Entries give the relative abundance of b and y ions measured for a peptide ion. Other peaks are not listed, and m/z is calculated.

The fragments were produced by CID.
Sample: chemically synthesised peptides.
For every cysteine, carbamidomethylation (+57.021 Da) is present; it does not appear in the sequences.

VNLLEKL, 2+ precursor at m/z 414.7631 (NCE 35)
peak 132.102 70 = y1
peak 214.119 639 = b2
peak 260.197 979 = y2
peak 308.207 40 = y5++
peak 327.203 380 = b3
peak 349.216 70 = b6++
peak 365.229 20 = y6++
peak 389.239 380 = y3
peak 440.287 90 = b4
peak 502.324 659 = y4
peak 569.329 140 = b5
peak 615.408 999 = y5
peak 697.424 190 = b6
peak 729.451 170 = y6

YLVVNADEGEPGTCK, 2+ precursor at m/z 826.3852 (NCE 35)
peak 277.155 100 = b2
peak 307.143 30 = y2
peak 376.223 130 = b3
peak 408.191 20 = y3
peak 465.213 10 = y4
peak 475.292 60 = b4
peak 562.265 999 = y5
peak 589.334 40 = b5
peak 638.777 40 = y12++
peak 660.372 60 = b6
peak 688.312 100 = y13++
peak 691.308 70 = y6
peak 744.854 10 = y14++
peak 748.329 200 = y7
peak 775.398 70 = b7
peak 877.372 120 = y8
peak 904.441 60 = b8
peak 961.463 40 = b9
peak 992.399 290 = y9
peak 1063.436 210 = y10
peak 1090.505 480 = b10
peak 1177.479 450 = y11
peak 1276.547 250 = y12
peak 1345.627 30 = b13
peak 1375.616 70 = y13
peak 1505.658 20 = b14

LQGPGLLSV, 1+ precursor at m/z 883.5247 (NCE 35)
peak 453.246 20 = b5
peak 566.330 170 = b6
peak 585.361 280 = y6
peak 642.382 999 = y7
peak 679.414 480 = b7
peak 766.446 230 = b8
peak 770.441 40 = y8

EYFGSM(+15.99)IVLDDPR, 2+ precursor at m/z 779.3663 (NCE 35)
peak 272.172 739 = y2
peak 293.113 30 = b2
peak 387.199 140 = y3
peak 440.182 20 = b3
peak 487.752 10 = y8++
peak 497.203 10 = b4
peak 502.226 270 = y4
peak 531.268 20 = y9++
peak 559.779 20 = y10++
peak 584.235 20 = b5
peak 615.310 999 = y5
peak 633.313 669 = y11++
peak 714.378 500 = y6
peak 731.271 70 = b6
peak 827.462 370 = y7
peak 844.355 120 = b7
peak 943.423 300 = b8
peak 974.498 90 = y8
peak 1056.507 160 = b9
peak 1061.530 80 = y9
peak 1118.551 210 = y10
peak 1171.534 160 = b10
peak 1265.620 50 = y11
peak 1286.561 420 = b11

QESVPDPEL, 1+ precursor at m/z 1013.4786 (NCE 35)
peak 358.197 280 = y3
peak 444.209 40 = b4
peak 473.224 20 = y4
peak 570.277 999 = y5
peak 656.289 100 = b6
peak 669.345 40 = y6
peak 756.377 50 = y7
peak 882.384 70 = b8

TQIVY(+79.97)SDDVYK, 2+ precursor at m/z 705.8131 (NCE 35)
peak 230.114 320 = b2
peak 310.176 50 = y2
peak 343.198 270 = b3
peak 409.245 40 = y3
peak 442.266 110 = b4
peak 524.271 40 = y4
peak 534.718 30 = y8++
peak 591.260 300 = y9++
peak 639.298 70 = y5
peak 655.289 40 = y10++
peak 685.296 100 = b5
peak 726.330 160 = y6
peak 772.328 20 = b6
peak 887.355 20 = b7
peak 969.360 619 = y7
peak 1002.382 90 = b8
peak 1068.429 889 = y8
peak 1101.450 50 = b9
peak 1181.513 999 = y9
peak 1264.513 50 = b10

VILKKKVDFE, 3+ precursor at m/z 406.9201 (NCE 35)
peak 148.060 80 = y1
peak 213.160 140 = b2
peak 295.129 90 = y2
peak 319.163 10 = y5++
peak 326.244 40 = b3
peak 355.768 60 = b6++
peak 383.211 40 = y6++
peak 447.258 140 = y7++
peak 454.339 40 = b4
peak 462.816 180 = b8++
peak 503.800 999 = y8++
peak 509.224 30 = y4
peak 536.350 440 = b9++
peak 560.342 30 = y9++
peak 582.434 20 = b5
peak 637.319 20 = y5
peak 765.414 30 = y6

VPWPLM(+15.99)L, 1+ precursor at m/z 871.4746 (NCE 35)
peak 279.137 90 = y2
peak 383.208 90 = b3
peak 392.221 50 = y3
peak 480.261 50 = b4
peak 489.274 999 = y4
peak 593.345 110 = b5
peak 675.353 699 = y5
peak 740.380 430 = b6
peak 772.406 240 = y6

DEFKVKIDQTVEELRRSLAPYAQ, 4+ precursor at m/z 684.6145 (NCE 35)
peak 218.114 23 = y2
peak 245.077 70 = b2
peak 488.261 163 = b8++
peak 587.838 325 = y10++
peak 619.309 209 = b5
peak 652.359 232 = y11++
peak 706.383 70 = y18+++
peak 716.881 46 = y12++
peak 739.406 139 = y19+++
peak 747.404 46 = b6
peak 753.409 93 = b19+++
peak 766.415 116 = y13++
peak 781.391 186 = b13++
peak 782.104 232 = y20+++
peak 785.760 46 = b20+++
peak 816.939 209 = y14++
peak 831.127 999 = y21+++
peak 840.115 674 = b21+++
peak 863.794 46 = b22+++
peak 880.968 395 = y15++
peak 938.482 139 = y16++
peak 995.024 116 = y17++
peak 1059.071 46 = y18++
peak 1108.605 46 = y19++